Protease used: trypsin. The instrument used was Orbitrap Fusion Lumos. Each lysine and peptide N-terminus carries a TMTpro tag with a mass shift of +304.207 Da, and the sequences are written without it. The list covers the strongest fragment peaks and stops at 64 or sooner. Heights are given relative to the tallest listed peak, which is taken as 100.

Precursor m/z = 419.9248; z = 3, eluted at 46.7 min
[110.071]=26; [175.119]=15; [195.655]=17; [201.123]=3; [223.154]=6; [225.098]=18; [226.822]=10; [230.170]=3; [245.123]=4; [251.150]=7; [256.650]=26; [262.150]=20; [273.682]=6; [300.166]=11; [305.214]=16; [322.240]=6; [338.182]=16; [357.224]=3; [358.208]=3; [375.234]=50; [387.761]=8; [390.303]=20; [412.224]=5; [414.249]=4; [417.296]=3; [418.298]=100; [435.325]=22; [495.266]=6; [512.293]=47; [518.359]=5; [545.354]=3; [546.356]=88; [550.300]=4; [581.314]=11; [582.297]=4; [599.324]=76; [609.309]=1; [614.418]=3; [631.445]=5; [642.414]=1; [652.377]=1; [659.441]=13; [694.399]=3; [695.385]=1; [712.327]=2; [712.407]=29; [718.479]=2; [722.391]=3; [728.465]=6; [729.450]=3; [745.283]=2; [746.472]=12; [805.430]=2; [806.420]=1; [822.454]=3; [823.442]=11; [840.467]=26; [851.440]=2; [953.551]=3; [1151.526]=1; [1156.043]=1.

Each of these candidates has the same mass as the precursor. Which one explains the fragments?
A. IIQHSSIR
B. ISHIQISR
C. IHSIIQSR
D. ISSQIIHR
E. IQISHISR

Answer E: IQISHISR. The matched b and y ions number 7 for A, 5 for B, 4 for C, 3 for D and 13 for E.

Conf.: 99%
Fragment matches:
m/z 418.298: b1
m/z 546.356: b2
m/z 599.324: y5
m/z 375.234: y3
m/z 512.293: y4
m/z 712.407: y6
m/z 256.650: y4++
m/z 840.467: y7
m/z 110.071: immonium H
m/z 262.150: y2
m/z 390.303: a1
m/z 225.098: int(SH)
m/z 338.182: int(ISH)
m/z 305.214: tag ion
m/z 175.119: y1
m/z 659.441: b3
m/z 746.472: b4
m/z 823.442: y7-NH3
m/z 300.166: y5++
m/z 581.314: y5-H2O
m/z 251.150: int(HI)
m/z 223.154: int(HI-CO)
m/z 495.266: y4-NH3
m/z 728.465: b4-H2O
m/z 518.359: a2
m/z 412.224: y7-NH3++
m/z 631.445: a3
m/z 245.123: y2-NH3
m/z 582.297: y5-NH3
m/z 414.249: precursor-NH3+++
m/z 358.208: y3-NH3
m/z 357.224: y3-H2O
m/z 822.454: y7-H2O
m/z 694.399: y6-H2O
m/z 729.450: b4-NH3
m/z 201.123: int(IS)
m/z 718.479: a4
m/z 695.385: y6-NH3
m/z 642.414: b3-NH3